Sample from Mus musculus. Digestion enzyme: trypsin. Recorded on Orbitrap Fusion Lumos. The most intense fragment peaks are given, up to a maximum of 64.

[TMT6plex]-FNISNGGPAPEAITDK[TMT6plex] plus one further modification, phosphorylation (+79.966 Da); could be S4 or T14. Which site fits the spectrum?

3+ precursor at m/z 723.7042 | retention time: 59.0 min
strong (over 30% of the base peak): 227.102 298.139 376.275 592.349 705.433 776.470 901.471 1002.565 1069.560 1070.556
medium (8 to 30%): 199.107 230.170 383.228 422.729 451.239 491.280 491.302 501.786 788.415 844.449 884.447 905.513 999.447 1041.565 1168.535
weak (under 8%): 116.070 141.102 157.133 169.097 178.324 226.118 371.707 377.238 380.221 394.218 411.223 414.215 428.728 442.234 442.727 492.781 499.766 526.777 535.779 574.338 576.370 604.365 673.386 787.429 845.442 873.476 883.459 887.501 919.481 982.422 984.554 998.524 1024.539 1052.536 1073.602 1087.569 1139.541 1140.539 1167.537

Localization to S4 is in line with y3 at 592.349, y4 at 705.433 and y7 at 1002.565; localization to T14 is not. The residue carrying it is S4: [TMT6plex]-FNIS[Phospho]NGGPAPEAITDK[TMT6plex].

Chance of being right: 0.99
Explained peaks: 592.349 is y3, 901.471 is b7-H3PO4, 376.275 is y1, 298.139 is internal APE, 1002.565 is y7, 227.102 is internal PE, 705.433 is y4, 1070.556 is b9-H3PO4+i, 776.470 is y5, 1069.560 is b9-H3PO4, 491.302 is y2, 199.107 is internal PE-CO, 230.170 is intact tag, 501.786 is y7^2, 999.447 is b7, 905.513 is y6, 1168.535 is b9+i, 491.280 is b2, 844.449 is b6-H3PO4, 673.386 is b4-H3PO4, 1167.537 is b9, 604.365 is b3, 787.429 is b5-H3PO4, 411.223 is internal PEAI, 377.238 is b1, 141.102 is internal PA-CO, 998.524 is b8-H3PO4, 576.370 is a3, 887.501 is y6-H2O, 1140.539 is a9+i, 492.781 is y7-H2O^2, 169.097 is internal PA, 982.422 is b7-NH3, 984.554 is y7-H2O, 226.118 is internal GPA, 1139.541 is a9, 574.338 is y3-H2O, 1073.602 is y8